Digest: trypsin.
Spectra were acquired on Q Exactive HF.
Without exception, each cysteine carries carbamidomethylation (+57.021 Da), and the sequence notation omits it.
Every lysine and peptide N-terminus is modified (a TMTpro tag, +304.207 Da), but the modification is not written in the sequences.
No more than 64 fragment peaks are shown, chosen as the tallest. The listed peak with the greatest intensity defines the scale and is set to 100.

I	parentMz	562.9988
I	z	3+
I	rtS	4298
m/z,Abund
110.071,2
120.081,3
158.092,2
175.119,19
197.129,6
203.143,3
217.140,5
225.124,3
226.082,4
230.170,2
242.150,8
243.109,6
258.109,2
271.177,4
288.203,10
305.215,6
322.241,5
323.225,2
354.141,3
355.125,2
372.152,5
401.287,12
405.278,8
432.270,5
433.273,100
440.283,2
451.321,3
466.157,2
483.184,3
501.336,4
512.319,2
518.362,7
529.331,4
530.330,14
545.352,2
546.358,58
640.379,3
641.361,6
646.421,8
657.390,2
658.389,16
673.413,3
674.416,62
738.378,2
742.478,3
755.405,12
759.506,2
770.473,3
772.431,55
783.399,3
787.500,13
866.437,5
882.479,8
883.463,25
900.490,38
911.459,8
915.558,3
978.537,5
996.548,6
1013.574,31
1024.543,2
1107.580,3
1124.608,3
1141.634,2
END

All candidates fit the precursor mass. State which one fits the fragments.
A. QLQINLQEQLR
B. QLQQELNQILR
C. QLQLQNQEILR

C. b and y ions matched to peaks: 9 for A, 8 for B and 14 for C.

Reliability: 99%
Fragment assignments: y_1-NH3+ 158.092 | y_1+ 175.119 | int(LQ) 242.150 | int(QN) 243.109 | int(QE) 258.109 | y_2-NH3+ 271.177 | y_2+ 288.203 | intact tag 305.215 | int(NQE-H2O) 354.141 | int(NQE) 372.152 | y_3+ 401.287 | a_1+ 405.278 | b_1+ 433.273 | y_4-H2O+ 512.319 | a_2+ 518.362 | b_2-NH3+ 529.331 | y_4+ 530.330 | b_2+ 546.358 | y_5-H2O+ 640.379 | y_5-NH3+ 641.361 | a_3+ 646.421 | b_3-NH3+ 657.390 | y_5+ 658.389 | b_3+ 674.416 | y_6-NH3+ 755.405 | a_4+ 759.506 | b_4-NH3+ 770.473 | y_6+ 772.431 | b_4+ 787.500 | y_7-H2O+ 882.479 | y_7-NH3+ 883.463 | y_7+ 900.490 | b_5+ 915.558 | y_8-NH3+ 996.548 | y_8+ 1013.574 | y_9-NH3+ 1124.608 | y_9+ 1141.634